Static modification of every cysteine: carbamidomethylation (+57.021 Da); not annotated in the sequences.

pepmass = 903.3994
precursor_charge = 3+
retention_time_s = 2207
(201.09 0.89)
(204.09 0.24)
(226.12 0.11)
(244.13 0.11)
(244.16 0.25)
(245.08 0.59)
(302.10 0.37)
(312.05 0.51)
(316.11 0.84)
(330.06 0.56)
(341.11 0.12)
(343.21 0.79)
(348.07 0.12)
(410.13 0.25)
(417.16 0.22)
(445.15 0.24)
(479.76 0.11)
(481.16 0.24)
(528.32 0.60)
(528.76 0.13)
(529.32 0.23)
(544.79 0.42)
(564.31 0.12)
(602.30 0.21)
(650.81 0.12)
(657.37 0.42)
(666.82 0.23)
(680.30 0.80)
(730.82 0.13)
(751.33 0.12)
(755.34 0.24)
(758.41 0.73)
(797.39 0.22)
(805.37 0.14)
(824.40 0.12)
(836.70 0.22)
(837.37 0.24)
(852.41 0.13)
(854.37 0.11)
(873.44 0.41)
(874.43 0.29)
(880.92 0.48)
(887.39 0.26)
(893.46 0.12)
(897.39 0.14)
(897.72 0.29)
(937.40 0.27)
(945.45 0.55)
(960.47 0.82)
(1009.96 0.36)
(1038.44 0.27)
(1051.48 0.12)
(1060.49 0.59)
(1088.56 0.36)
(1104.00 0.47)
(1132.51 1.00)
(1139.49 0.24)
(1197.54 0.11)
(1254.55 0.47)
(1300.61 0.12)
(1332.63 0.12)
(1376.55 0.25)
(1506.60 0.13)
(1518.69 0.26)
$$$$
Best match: AEDEGSTEEGGKADEDKSDTEGKPAR
Match confidence: 0.99
Chemical formula: C106H170N32O51
Monoisotopic mass: 2707.1693 Da
Mass error: +2.6 ppm
Cleavages seen: 19 of 25
Source protein: Transcription elongation factor A like 5 (Tceal5, M0RDJ7)
Protein positions: 53-78
Species: Rattus norvegicus
Order not fixed by the main ion series: A1-E2, G11-K12, A13-D14, G22-K23, P24-R26
Annotated peaks: y22^2 at 1132.51; b2 at 201.09; b3 at 316.11; y9 at 960.47; y3 at 343.21; y7 at 758.41; y5 at 528.32; y20^2 at 1060.49; internal ED at 245.08; y18^2 at 945.45; y17^2 at 880.92; y21^2 at 1104.00; y24^2 at 1254.55; y6 at 657.37; y10^2 at 544.79; y8 at 873.44; internal DEG at 302.10; y19^2 at 1009.96; y10 at 1088.56; precursor-17^3 at 897.72; y14 at 1518.69; b14 at 1376.55; b4 at 445.15; y12^2 at 666.82; y24^3 at 836.70; a4 at 417.16; y11^2 at 602.30; precursor-18^3 at 897.39; y16^2 at 852.41; y14-17^2 at 751.33; y12 at 1332.63; y20-18^2 at 1051.48; internal DK at 244.13

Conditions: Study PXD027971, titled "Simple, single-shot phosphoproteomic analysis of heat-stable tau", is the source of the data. The study covers Macaca mulatta and Rattus norvegicus. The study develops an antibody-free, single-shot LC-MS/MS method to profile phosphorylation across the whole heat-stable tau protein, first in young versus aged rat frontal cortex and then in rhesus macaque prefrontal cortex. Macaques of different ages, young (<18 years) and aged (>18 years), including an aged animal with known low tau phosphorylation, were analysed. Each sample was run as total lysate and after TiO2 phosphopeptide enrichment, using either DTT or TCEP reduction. Protease for the digest: trypsin. Spectra from Q Exactive.